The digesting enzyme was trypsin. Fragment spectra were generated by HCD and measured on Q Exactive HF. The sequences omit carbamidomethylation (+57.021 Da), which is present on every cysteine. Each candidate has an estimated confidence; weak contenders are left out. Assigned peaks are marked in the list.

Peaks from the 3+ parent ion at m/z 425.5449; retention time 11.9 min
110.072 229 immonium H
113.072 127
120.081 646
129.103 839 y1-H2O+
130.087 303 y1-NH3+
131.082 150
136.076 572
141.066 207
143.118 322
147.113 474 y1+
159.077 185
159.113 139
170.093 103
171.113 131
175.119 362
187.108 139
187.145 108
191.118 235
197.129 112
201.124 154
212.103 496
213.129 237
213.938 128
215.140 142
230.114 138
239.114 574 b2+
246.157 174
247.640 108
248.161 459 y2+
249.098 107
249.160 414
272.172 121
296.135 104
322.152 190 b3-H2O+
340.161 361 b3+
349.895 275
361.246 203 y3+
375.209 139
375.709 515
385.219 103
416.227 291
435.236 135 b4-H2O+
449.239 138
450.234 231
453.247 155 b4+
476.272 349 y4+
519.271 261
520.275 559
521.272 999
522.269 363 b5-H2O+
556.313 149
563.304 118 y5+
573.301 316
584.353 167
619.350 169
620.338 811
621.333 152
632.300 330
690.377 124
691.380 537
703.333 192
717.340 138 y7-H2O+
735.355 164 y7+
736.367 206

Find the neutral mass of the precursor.
It comes to 1273.613 Da, via (m/z − 1.00728) × 3.

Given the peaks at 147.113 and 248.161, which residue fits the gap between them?
The gap comes to 101.048. The residue that fits is threonine (T), residue mass 101.048.

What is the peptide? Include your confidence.
THTLSDGSDLTK
Reliability: almost certain, 99%
Alternative assignments: -

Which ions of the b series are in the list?
b2, b3 and b4.